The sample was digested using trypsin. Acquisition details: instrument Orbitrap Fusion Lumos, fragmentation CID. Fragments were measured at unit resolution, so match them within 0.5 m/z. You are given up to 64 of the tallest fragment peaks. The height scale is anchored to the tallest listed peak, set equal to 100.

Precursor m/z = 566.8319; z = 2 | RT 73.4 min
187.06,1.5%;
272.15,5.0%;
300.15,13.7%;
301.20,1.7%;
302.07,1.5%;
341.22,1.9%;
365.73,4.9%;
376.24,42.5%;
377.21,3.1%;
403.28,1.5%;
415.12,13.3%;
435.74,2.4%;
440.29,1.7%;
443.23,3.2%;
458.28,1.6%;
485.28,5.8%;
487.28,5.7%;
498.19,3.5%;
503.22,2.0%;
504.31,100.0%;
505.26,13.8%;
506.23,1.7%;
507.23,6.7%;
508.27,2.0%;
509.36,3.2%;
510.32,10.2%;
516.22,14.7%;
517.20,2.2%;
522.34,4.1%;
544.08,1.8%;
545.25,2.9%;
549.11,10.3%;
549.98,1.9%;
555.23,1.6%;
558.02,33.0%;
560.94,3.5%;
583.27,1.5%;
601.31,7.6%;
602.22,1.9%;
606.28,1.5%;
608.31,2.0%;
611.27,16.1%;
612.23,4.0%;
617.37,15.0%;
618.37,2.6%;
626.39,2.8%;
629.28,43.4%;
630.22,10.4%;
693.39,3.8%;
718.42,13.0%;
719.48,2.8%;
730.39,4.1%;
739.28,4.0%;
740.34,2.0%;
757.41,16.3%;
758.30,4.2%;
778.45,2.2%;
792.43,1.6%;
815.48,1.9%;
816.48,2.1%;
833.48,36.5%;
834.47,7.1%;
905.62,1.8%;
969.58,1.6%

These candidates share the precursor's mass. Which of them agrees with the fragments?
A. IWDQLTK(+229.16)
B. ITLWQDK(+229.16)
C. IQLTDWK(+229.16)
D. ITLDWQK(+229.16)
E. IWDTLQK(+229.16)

Answer: E (IWDTLQK(+229.16)).

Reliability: confident, 99%
Identified fragments: 376.24 (y1) | 504.31 (y2) | 617.37 (y3) | 718.42 (y4) | 833.48 (y5) | 510.32 (y6²⁺) | 300.15 (b2) | 415.12 (b3) | 516.22 (b4) | 629.28 (b5) | 757.41 (b6) | 487.28 (y2-NH3) | 816.48 (y5-NH3) | 498.19 (b4-H2O) | 611.27 (b5-H2O) | 739.28 (b6-H2O) | 272.15 (a2) | 601.31 (a5) | 558.02 (precursor-H2O²⁺) | 377.21 (y1 M+1) | 505.26 (y2 M+1) | 517.20 (b4 M+1) | 612.23 (b5-H2O M+1) | 618.37 (y3 M+1) | 630.22 (b5 M+1) | 719.48 (y4 M+1) | 758.30 (b6 M+1) | 834.47 (y5 M+1)